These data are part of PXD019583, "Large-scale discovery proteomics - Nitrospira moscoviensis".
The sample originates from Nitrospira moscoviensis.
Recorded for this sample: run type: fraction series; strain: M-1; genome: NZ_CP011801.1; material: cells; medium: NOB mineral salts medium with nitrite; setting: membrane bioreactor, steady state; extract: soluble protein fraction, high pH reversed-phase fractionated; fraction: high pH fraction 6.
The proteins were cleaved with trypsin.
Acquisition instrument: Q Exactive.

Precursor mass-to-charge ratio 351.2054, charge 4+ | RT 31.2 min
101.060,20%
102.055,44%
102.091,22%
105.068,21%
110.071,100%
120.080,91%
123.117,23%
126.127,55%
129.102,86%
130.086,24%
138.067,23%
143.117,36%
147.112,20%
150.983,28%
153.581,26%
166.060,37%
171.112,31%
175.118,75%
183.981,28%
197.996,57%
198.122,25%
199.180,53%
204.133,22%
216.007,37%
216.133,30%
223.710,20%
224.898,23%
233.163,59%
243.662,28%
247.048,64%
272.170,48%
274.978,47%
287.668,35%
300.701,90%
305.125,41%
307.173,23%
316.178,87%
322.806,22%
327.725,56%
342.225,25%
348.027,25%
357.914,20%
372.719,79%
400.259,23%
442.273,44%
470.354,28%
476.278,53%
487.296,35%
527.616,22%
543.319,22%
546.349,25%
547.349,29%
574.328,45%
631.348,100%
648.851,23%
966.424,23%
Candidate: KSISEILGSSKPR
Estimated confidence: 99%
Mods: none | Monoisotopic mass: 1400.7987 Da | Mass error: -4.4 ppm | Intensity explained: 28% | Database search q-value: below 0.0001 | Protein match: Uncharacterized protein (NITMOv2_1254, A0A0K2GAQ2) | Location: 7-19
Identified fragments: 102.055 [immonium E] | 175.118 [y1] | 198.122 [b2-H2O] | 216.133 [b2] | 272.170 [y2] | 287.668 [y5 2+] | 307.173 [y6-H2O 2+] | 316.178 [y6 2+] | 372.719 [y7 2+] | 487.296 [y4] | 574.328 [y5] | 631.348 [y6]